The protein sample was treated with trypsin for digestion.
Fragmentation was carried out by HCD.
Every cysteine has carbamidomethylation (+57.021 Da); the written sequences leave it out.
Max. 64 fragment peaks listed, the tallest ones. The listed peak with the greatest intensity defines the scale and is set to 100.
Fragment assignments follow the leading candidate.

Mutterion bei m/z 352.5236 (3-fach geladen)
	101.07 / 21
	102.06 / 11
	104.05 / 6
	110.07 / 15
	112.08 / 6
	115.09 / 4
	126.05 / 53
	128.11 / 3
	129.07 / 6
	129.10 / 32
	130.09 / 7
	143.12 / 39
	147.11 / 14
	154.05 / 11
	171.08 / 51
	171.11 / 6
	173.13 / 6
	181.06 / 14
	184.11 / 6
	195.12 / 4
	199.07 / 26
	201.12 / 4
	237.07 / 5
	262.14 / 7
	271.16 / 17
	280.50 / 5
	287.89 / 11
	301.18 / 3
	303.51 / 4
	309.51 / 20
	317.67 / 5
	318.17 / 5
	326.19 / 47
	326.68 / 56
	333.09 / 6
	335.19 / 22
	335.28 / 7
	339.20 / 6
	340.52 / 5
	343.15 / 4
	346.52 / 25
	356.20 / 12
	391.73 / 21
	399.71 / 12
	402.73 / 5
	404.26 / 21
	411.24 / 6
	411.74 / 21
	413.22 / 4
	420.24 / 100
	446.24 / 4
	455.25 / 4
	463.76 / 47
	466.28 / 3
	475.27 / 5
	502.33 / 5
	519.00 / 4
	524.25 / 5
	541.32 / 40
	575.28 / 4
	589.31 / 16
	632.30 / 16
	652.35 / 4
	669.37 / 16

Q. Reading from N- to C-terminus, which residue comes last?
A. The residue is lysine (K).

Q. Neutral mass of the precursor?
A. M = (m/z − 1.00728) × 3 = 1054.549 Da.

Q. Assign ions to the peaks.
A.
147.11: y1
404.26: y3
541.32: y4
271.16: y4^2
669.37: y5
335.19: y5^2
391.73: y6^2
420.24: y7^2
280.50: y7^3
463.76: y8^2
309.51: y8^3
129.10: y1-H2O
130.09: y1-NH3
652.35: y5-NH3
326.19: y5-H2O^2
326.68: y5-NH3^2
411.24: y7-H2O^2
411.74: y7-NH3^2
455.25: y8-NH3^2
199.07: b2-H2O
102.06: a1
346.52: p-H2O^3
143.12: internal-GL-CO
171.11: internal-GL
101.07: immonium Q
110.07: immonium H

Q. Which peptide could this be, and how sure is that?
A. ESGLQHTRK (almost certain)